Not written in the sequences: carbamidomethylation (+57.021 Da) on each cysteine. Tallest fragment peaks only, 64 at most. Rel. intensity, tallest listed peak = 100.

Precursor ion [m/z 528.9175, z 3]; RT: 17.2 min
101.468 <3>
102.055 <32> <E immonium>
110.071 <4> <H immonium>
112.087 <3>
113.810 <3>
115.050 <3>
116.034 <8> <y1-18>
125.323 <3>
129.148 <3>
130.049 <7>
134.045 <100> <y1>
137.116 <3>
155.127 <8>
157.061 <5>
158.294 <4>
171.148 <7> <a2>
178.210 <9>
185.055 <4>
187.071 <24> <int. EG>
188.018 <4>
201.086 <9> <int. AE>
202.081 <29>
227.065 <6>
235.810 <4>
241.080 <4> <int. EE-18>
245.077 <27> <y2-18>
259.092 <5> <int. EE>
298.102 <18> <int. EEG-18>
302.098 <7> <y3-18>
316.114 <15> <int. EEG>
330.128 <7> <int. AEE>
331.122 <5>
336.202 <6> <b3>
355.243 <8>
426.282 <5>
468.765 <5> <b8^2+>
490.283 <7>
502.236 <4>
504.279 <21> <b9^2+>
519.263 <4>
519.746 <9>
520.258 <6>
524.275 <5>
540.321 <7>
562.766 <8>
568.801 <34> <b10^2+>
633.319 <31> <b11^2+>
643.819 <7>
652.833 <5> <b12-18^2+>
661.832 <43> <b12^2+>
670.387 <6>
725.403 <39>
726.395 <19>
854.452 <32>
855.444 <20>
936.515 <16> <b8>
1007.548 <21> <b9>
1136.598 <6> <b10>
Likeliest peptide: VVHKETELAEEGED (99%)
Mods: none
Chemical formula: C66H105N17O28
Calculated mass: 1583.7315 Da
Intensity explained: 61%
Bond coverage: 7 of 13
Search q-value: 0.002
Order not shown by the fragments: V1-H3, K4-L8

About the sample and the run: Conditions of this sample: run type: standard; material: synthetic tryptic peptide pool. Mass spectrometer Orbitrap Fusion ETD, fragmentation HCD. The peptides are synthetic standards.